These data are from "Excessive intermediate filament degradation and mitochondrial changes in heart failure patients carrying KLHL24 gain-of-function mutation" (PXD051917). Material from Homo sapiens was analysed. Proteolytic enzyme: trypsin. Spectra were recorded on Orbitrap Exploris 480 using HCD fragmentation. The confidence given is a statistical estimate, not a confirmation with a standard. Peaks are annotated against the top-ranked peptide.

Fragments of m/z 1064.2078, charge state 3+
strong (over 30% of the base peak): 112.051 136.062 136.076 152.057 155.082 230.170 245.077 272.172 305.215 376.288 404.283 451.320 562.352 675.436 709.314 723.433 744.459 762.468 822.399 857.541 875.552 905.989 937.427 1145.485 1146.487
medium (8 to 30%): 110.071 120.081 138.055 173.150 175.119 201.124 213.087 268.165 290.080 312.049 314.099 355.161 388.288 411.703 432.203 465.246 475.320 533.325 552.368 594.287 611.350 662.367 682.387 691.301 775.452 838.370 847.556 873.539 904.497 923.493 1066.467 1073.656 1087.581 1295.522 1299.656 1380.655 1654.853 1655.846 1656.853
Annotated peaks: 451.320 (y1) | 611.350 (y2) | 682.387 (y3) | 1087.581 (y6) | 1299.656 (y8) | 905.989 (y12^2) | 404.283 (b1) | 533.325 (b2) | 662.367 (b3) | 775.452 (b4) | 904.497 (b5) | 1380.655 (b9) | 376.288 (a1) | 136.076 (imm(Y)) | 305.215 (whole tag)
Interpretation: [TMTpro]-VEELEMTEDIRLEPDLYEAC[Carbamidomethyl]K[TMTpro]
Conf.: secure, 99%
Modifications: a TMTpro tag on the N-terminus, carbamidomethylation on C20 and a TMTpro tag on K21 | Chemical formula: C126[13C]14H226N28[15N]4O47S2 | Precursor error: -1.7 ppm | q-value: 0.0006 | Protein: Golgi apparatus protein 1 (GLG1, Q92896) | Position in protein: 807-827 | Protein's organism: Homo sapiens